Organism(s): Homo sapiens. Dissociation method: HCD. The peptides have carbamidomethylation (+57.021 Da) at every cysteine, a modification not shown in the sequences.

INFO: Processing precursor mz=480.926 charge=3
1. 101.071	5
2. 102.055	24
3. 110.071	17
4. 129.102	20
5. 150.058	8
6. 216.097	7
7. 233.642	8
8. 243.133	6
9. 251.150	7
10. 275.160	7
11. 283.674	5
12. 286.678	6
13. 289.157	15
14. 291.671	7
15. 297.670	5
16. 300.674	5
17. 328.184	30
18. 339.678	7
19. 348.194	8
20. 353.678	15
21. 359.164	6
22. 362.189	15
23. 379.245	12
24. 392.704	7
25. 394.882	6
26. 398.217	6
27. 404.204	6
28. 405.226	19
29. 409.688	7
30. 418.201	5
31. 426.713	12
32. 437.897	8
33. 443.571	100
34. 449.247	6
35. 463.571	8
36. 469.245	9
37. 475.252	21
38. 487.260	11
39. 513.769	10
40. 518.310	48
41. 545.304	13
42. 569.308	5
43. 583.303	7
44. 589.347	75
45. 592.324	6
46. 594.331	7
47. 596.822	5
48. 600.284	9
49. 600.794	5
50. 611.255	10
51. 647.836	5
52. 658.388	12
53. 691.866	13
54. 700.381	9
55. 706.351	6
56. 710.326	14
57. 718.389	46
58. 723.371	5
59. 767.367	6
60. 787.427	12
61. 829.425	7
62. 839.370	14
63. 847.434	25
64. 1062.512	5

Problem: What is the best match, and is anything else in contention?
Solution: KIHSQEEALRVM - 99%

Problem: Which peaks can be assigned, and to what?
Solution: [(589.35, "y5"), (518.31, "y4"), (718.39, "y6"), (847.43, "y7"), (102.06, "immonium E"), (475.25, "precursor-NH3^3"), (405.23, "y3"), (110.07, "immonium H"), (362.19, "b6^2"), (353.68, "b6-NH3^2"), (289.16, "b5-NH3^2"), (426.71, "b7^2"), (379.25, "b3"), (600.28, "y10^2"), (700.38, "y6-H2O"), (150.06, "y1"), (233.64, "b4^2"), (829.43, "y7-H2O"), (251.15, "y4-NH3^2"), (594.33, "b5"), (216.10, "int. SQ"), (706.35, "b6-NH3"), (449.25, "b4-NH3"), (596.82, "b10^2"), (418.20, "b7-NH3^2"), (297.67, "b5^2"), (723.37, "b6"), (647.84, "y11-H2O^2"), (1062.51, "y9"), (101.07, "immonium Q")]

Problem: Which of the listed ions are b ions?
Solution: b3, b4, b5, b6, b7 and b10.